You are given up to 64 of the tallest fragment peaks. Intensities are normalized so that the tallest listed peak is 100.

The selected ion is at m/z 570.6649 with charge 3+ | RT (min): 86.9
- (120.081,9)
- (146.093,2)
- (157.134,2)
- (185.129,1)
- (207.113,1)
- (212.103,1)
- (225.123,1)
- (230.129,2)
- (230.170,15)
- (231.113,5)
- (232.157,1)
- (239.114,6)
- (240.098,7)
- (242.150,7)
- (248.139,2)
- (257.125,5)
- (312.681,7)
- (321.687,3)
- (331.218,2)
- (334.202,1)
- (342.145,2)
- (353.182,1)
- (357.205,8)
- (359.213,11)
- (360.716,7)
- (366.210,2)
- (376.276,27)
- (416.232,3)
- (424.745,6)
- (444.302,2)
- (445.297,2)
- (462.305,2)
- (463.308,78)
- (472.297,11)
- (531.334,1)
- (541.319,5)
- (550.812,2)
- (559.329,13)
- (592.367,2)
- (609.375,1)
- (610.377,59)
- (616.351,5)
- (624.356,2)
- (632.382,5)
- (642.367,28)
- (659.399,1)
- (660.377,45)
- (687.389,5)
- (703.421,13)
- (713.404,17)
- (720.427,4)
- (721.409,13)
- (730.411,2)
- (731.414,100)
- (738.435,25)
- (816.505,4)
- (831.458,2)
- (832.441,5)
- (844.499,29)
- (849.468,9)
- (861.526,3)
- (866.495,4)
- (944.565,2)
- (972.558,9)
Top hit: (+229.16)-ELSTALQQFSK(+229.16) (0.99)
PTMs: a TMT 6/10/11-plex tag on the N-terminus and a TMT 6/10/11-plex tag on K11
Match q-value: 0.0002
From protein: Probable enoyl-CoA hydratase, mitochondrial (Echs1, Q7JR58)
Location: 73-83
Observed mass: 1708.973 Da
Assignments: 120.081 [F immonium] | 157.134 [internal AL-CO] | 185.129 [internal AL] | 230.170 [whole tag] | 232.157 [y2^2] | 242.150 [internal LQ] | 257.125 [internal QQ] | 331.218 [a1] | 359.213 [b1] | 360.716 [y4-H2O^2] | 376.276 [y1] | 424.745 [y5-H2O^2] | 444.302 [a2] | 445.297 [y2-H2O] | 463.308 [y2] | 472.297 [b2] | 531.334 [a3] | 541.319 [b3-H2O] | 559.329 [b3] | 592.367 [y3-H2O] | 610.377 [y3] | 632.382 [a4] | 642.367 [b4-H2O] | 660.377 [b4] | 703.421 [a5] | 713.404 [b5-H2O] | 720.427 [y4-H2O] | 721.409 [y4-NH3] | 731.414 [b5] | 738.435 [y4] | 816.505 [a6] | 844.499 [b6] | 849.468 [y5-NH3] | 866.495 [y5] | 944.565 [a7] | 972.558 [b7]

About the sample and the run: The sample is from Drosophila melanogaster. Sample conditions: run type: fraction series; strain: w1118; material: thorax (skeletal muscle), male; mixed conditions: age 1 week and 8 weeks; fraction: 2. The proteins had been digested by trypsin. Spectra were recorded on Orbitrap Fusion using HCD fragmentation.